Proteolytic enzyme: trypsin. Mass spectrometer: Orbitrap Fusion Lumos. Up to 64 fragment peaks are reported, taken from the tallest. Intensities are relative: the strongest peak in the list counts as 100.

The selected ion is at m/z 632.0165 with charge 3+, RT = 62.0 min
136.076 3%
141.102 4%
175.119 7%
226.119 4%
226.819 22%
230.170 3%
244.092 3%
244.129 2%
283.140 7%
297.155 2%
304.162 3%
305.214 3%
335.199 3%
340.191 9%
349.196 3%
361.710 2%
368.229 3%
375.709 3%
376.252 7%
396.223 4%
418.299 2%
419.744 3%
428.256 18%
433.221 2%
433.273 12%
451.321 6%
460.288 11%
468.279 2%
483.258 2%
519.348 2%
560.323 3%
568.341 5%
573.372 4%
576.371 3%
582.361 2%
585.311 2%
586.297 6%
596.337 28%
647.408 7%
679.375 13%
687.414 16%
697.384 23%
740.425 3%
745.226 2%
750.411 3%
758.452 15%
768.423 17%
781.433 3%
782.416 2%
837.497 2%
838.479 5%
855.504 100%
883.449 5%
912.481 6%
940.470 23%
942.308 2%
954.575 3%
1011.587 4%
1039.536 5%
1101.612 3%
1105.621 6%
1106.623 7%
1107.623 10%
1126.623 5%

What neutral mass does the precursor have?
1893.028 Da, i.e. (m/z − 1.00728) × 3.

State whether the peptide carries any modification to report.
Yes, as follows: a TMTpro tag on the N-terminus and deamidation on N6.

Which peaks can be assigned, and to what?
mz,ion
855.504,y8
596.337,b3
940.470,b7
697.384,b4
428.256,y8^2
768.423,b5
687.414,y6
758.452,y7
679.375,b4-18
433.273,b2
460.288,y4
175.119,y1
283.140,int PAN
376.252,b1
912.481,a7
1126.623,y11
1039.536,b8
568.341,a3
883.449,b6
838.479,y8-17
573.372,y5
396.223,int PANI
1011.587,y10
136.076,immonium Y
419.744,y8-17^2
740.425,a5
954.575,y9
244.092,int AN[Deamidated]G
750.411,b5-18
305.214,whole tag
483.258,int PANIS
837.497,y8-18

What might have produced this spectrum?
[TMTpro]-AGYTAN[Deamidated]GVPANISVVR
Est. probability: 0.99

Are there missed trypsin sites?
Count: 0.